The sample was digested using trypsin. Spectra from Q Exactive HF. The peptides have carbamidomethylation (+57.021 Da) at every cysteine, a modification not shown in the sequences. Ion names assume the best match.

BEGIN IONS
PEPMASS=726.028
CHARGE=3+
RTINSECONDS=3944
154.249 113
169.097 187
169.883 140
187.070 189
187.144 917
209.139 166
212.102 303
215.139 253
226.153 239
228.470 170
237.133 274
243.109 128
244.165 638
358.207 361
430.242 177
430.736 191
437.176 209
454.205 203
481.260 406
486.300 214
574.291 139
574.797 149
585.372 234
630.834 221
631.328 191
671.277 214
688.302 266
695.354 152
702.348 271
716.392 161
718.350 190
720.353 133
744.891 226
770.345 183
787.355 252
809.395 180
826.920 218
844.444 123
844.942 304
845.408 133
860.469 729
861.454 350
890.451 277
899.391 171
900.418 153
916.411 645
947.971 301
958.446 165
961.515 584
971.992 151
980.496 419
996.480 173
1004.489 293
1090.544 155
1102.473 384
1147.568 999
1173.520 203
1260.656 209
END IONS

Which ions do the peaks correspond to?
169.097	b2
187.070	internal-GE
212.102	internal-PN
226.153	y2-H2O
243.109	internal-NGA
244.165	y2
358.207	y3
430.736	y8++
437.176	b5-NH3
454.205	b5
481.260	y9++
486.300	y4
574.291	y11++
574.797	y11++ M+1
585.372	y5
630.834	y12++
671.277	b7-NH3
688.302	b7
695.354	y13++
702.348	y20+++
720.353	parent-NH3+++
744.891	y14++
770.345	b8-NH3
860.469	y8
890.451	y17++
899.391	b9-NH3
916.411	b9
958.446	b19-NH3++
961.515	y9
1004.489	y19++
1090.544	y10
1147.568	y11
1260.656	y12

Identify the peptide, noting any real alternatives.
1. APNNGAYVEIGETGSMVKNPK (prob. 0.99)